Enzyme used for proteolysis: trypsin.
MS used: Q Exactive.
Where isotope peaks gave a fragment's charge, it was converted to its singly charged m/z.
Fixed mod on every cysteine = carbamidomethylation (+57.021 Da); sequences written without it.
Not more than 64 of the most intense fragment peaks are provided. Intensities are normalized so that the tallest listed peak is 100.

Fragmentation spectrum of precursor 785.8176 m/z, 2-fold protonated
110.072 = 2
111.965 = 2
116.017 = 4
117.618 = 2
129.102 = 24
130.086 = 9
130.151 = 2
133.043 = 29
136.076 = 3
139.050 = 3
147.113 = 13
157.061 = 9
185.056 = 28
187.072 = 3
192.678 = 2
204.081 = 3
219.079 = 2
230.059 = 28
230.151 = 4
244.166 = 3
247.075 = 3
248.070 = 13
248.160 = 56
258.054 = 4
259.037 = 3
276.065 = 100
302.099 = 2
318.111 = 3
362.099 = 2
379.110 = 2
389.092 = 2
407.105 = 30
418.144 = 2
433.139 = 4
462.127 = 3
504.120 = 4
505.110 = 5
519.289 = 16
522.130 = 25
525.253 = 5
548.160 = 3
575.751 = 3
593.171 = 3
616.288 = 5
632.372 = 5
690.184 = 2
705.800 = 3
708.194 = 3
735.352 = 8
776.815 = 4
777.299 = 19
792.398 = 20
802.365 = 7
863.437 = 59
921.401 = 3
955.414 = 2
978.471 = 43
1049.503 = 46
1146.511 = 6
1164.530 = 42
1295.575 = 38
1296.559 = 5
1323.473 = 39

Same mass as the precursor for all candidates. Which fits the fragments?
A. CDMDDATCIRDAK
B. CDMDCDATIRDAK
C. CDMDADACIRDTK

The answer is C, CDMDADACIRDTK.

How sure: almost certain, 99%
Explained peaks: b2 276.065, y7 863.437, y2 248.160, y9 1049.503, y8 978.471, y10 1164.530, b11 1323.473, y11 1295.575, b3 407.105, a1 133.043, b4 522.130, y1-H2O 129.102, y6 792.398, parent-NH3^2 777.299, y4 519.289, y1 147.113, a2 248.070, y1-NH3 130.086, y10-H2O 1146.511, y9^2 525.253, y5 632.372, parent-H2O^2 776.815, y2-H2O 230.151, int. DMDA 433.139, b4-H2O 504.120, b2-H2O 258.054, int. MDA 318.111, int. DA 187.072, b6 708.194, int. DM 247.075, y12^2 705.800, b5 593.171, int. DMD 362.099, b6-H2O 690.184, int. DAD 302.099, a3 379.110, int. DM-CO 219.079, b3-H2O 389.092